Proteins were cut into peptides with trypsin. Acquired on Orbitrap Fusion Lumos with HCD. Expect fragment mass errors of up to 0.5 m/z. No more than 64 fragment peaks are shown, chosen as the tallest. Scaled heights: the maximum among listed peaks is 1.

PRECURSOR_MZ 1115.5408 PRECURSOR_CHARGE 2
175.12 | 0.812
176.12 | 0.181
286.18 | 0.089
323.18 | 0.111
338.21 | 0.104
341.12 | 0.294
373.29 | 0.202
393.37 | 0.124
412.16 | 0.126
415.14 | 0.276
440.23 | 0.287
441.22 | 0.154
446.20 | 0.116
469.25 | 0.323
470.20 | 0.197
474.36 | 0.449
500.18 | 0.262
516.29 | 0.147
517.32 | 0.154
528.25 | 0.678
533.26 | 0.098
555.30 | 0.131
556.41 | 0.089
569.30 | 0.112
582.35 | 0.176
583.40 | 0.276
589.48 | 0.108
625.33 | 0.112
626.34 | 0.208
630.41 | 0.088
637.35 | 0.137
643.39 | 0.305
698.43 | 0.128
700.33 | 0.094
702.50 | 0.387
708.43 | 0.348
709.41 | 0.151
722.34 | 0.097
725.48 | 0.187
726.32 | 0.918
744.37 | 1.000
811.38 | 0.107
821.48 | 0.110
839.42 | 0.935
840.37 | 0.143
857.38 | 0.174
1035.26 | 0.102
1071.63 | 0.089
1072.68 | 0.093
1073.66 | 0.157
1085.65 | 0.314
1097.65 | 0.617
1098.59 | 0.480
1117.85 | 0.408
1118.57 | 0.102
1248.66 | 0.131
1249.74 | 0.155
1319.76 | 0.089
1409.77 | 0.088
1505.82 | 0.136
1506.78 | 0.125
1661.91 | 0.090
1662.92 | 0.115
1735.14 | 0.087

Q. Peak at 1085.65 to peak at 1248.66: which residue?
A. Taking the difference yields 163.01, in agreement with tyrosine (Y), residue mass 163.06.

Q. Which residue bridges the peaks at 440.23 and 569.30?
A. That is a gap of 129.07, so it matches glutamate (E) (residue mass 129.04).

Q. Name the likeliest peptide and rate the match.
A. (-17.03)-QTQVEGVDAAYTYIAFQSQK
Assignment confidence: 99%

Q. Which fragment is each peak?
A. {"323.18": "b3-H2O", "341.12": "b3", "440.23": "b4", "569.30": "b5", "626.34": "b6", "637.35": "y5", "708.43": "y6", "709.41": "y6 isotope", "725.48": "b7", "744.37": "y13-H2O++", "821.48": "y7", "1085.65": "y9", "1248.66": "y10", "1319.76": "y11", "1409.77": "b13", "1505.82": "y13", "1506.78": "y13 isotope", "1661.91": "y15", "1662.92": "y15 isotope"}

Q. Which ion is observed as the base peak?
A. The ion observed at m/z 744.37 is y13-H2O++. It represents the last 13 residues (DAAYTYIAFQSQK), charge 2+ after loss of water.

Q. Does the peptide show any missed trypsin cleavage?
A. No.